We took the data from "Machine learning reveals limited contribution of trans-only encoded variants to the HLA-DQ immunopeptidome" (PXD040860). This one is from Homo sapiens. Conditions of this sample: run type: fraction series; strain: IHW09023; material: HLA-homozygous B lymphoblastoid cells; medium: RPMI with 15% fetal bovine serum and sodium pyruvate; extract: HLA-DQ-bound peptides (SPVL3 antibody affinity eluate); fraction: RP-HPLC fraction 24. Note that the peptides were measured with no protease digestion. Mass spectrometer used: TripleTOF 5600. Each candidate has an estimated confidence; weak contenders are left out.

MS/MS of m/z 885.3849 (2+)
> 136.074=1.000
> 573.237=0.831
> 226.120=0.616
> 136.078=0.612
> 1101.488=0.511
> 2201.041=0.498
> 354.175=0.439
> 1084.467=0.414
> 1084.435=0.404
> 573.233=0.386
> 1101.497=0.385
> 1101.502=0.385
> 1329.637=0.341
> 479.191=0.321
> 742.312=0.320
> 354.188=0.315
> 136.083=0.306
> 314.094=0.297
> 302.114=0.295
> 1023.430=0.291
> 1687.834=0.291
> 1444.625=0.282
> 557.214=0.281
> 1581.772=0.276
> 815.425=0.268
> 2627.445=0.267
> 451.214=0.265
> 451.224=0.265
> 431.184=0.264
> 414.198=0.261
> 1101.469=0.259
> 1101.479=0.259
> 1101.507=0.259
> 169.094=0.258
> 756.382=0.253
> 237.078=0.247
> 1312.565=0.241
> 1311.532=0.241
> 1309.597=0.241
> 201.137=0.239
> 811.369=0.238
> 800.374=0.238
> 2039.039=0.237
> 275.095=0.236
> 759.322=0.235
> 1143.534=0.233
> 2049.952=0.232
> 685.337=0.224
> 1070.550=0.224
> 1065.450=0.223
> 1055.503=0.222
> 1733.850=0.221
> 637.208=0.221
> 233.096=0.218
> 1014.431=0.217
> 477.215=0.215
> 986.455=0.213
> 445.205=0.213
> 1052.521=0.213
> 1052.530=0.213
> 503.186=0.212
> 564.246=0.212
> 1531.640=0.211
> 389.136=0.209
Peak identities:
Imm-Y: 136.074
b2+: 302.114
a3+: 389.136
VEDS internal: 431.184
b4+: 573.237
b5-NH3+: 742.312
b5+: 759.322
b7+: 986.455
b8-NH3+: 1084.435
b8+: 1101.479
b10-NH3+: 1312.565
b11+: 1444.625
b12+: 1531.640
Call: WDDRWINDVEDSYG 99%
Elemental formula: C78H104N20O28
Error: +12.6 ppm
Intensity explained: 24%
Bonds covered: 7 of 13
Organism: Homo sapiens